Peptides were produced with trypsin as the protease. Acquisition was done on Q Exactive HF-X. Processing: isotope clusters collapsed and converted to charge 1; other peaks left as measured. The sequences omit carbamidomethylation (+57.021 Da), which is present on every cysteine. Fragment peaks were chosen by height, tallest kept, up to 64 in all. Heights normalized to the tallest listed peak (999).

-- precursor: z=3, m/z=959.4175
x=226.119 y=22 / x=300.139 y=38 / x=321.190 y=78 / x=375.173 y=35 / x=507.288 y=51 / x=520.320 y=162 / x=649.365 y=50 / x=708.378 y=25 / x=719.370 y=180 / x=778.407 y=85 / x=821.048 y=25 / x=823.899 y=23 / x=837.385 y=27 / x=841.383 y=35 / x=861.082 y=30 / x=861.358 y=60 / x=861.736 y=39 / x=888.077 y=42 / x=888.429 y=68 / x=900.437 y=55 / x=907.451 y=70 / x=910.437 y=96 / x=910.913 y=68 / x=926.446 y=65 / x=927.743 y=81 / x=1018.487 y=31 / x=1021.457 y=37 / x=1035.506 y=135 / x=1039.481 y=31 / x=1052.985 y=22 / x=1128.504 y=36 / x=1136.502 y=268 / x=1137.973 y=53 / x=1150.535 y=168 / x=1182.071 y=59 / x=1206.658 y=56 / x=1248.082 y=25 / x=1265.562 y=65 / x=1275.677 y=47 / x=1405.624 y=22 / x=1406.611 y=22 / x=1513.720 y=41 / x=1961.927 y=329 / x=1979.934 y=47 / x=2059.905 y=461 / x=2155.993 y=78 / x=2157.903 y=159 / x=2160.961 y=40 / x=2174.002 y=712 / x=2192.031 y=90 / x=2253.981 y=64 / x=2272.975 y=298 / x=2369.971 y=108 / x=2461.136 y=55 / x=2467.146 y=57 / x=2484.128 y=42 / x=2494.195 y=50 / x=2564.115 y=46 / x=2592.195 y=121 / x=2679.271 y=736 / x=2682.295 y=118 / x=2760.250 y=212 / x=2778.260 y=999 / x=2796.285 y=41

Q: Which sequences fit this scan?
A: VSMGK(+4)PDPLR(+6)DS(ph)GT(ph)DDQEEEPLER(+6) - 0.99

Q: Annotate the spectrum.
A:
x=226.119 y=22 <unknown> / x=300.139 y=38 <b3-H2O> / x=321.190 y=78 <internal-MGK(+4)> / x=375.173 y=35 <b4> / x=507.288 y=51 <b5> / x=520.320 y=162 <y4> / x=649.365 y=50 <y5> / x=708.378 y=25 <unknown> / x=719.370 y=180 <b7> / x=778.407 y=85 <y6> / x=821.048 y=25 <unknown> / x=823.899 y=23 <unknown> / x=837.385 y=27 <unknown> / x=841.383 y=35 <unknown> / x=861.082 y=30 <unknown> / x=861.358 y=60 <unknown> / x=861.736 y=39 <unknown> / x=888.077 y=42 <unknown> / x=888.429 y=68 <unknown> / x=900.437 y=55 <unknown> / x=907.451 y=70 <y7> / x=910.437 y=96 <unknown> / x=910.913 y=68 <unknown> / x=926.446 y=65 <unknown> / x=927.743 y=81 <unknown> / x=1018.487 y=31 <y8-NH3> / x=1021.457 y=37 <unknown> / x=1035.506 y=135 <y8> / x=1039.481 y=31 <unknown> / x=1052.985 y=22 <unknown> / x=1128.504 y=36 <unknown> / x=1136.502 y=268 <y19-H3PO4++> / x=1137.973 y=53 <unknown> / x=1150.535 y=168 <y9> / x=1182.071 y=59 <unknown> / x=1206.658 y=56 <b11> / x=1248.082 y=25 <unknown> / x=1265.562 y=65 <y10> / x=1275.677 y=47 <b12-H3PO4> / x=1405.624 y=22 <y12-H3PO4> / x=1406.611 y=22 <unknown> / x=1513.720 y=41 <b14-H3PO4> / x=1961.927 y=329 <unknown> / x=1979.934 y=47 <unknown> / x=2059.905 y=461 <y17-H3PO4> / x=2155.993 y=78 <unknown> / x=2157.903 y=159 <y17> / x=2160.961 y=40 <unknown> / x=2174.002 y=712 <unknown> / x=2192.031 y=90 <unknown> / x=2253.981 y=64 <unknown> / x=2272.975 y=298 <unknown> / x=2369.971 y=108 <y19> / x=2461.136 y=55 <y21-H3PO4> / x=2467.146 y=57 <unknown> / x=2484.128 y=42 <unknown> / x=2494.195 y=50 <unknown> / x=2564.115 y=46 <unknown> / x=2592.195 y=121 <y22-H3PO4> / x=2679.271 y=736 <unknown> / x=2682.295 y=118 <unknown> / x=2760.250 y=212 <unknown> / x=2778.260 y=999 <unknown> / x=2796.285 y=41 <unknown>